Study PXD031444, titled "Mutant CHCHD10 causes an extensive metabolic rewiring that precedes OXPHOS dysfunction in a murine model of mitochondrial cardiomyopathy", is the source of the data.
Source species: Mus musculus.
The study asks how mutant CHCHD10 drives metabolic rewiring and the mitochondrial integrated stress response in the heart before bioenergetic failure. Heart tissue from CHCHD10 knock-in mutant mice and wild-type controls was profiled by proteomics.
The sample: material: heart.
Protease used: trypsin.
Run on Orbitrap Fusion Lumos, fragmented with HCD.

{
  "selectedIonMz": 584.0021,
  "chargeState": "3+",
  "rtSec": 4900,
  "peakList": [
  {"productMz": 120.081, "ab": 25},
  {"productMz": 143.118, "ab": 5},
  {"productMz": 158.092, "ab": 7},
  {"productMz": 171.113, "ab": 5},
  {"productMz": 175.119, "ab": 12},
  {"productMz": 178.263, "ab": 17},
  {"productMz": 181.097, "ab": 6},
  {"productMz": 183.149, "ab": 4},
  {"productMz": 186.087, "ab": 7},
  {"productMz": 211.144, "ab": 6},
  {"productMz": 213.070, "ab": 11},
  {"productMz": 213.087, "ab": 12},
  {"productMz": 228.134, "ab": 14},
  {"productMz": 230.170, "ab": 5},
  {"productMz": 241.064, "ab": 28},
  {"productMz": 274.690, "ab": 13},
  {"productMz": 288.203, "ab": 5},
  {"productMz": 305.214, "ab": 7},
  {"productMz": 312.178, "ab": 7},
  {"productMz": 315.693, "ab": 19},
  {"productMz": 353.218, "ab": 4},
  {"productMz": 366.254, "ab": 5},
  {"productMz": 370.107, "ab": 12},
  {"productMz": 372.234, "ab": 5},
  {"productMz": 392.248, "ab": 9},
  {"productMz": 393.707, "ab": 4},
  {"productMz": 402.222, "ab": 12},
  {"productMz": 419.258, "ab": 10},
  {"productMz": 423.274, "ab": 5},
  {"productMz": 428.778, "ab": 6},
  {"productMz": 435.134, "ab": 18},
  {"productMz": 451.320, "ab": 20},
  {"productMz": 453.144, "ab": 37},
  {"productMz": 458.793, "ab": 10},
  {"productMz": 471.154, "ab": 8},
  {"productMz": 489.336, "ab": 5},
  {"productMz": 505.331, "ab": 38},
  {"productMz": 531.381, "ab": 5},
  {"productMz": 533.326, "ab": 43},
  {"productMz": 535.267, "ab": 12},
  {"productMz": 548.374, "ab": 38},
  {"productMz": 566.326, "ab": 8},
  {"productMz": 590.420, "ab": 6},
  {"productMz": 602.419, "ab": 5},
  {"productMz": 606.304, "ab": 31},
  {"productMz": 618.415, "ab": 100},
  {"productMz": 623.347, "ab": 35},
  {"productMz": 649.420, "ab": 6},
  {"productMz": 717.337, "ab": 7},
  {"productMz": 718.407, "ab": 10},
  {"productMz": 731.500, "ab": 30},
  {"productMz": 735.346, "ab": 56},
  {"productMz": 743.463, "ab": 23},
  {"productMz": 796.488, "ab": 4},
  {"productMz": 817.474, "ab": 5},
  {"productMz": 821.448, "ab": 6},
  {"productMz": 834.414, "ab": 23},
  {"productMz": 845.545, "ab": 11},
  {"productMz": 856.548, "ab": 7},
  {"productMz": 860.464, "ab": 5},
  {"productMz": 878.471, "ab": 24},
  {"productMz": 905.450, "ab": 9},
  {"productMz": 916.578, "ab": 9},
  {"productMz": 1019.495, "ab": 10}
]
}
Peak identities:
175.119,y1 +R
288.203,y2 +I
535.267,y4 +SC(cam)
606.304,y5 +A
735.346,y6 +E
834.414,y7 +V
905.450,y8 +A
1019.495,y9 +N
392.248,b1 +(tmtpro)-S
505.331,b2 +L
618.415,b3 +L
731.500,b4 +I
845.545,b5 +N
916.578,b6 +A
158.092,y1-NH3
717.337,y6-H2O
590.420,a3
305.214,tag ion
Sequences that fit:
1. (tmtpro)-SLLINAVEASC(cam)IR, 99%
Mods: a TMTpro tag on the N-terminus and carbamidomethylation on C11
Elemental formula: C69[13C]7H133N19[15N]2O23S
Calculated mass: 1748.9779 Da
Precursor mass error: +3.7 ppm
Explained intensity: 40%
Bonds covered: 11 of 12
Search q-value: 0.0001
Observed mass: 1748.984 Da
Order taken from the database: S10-C11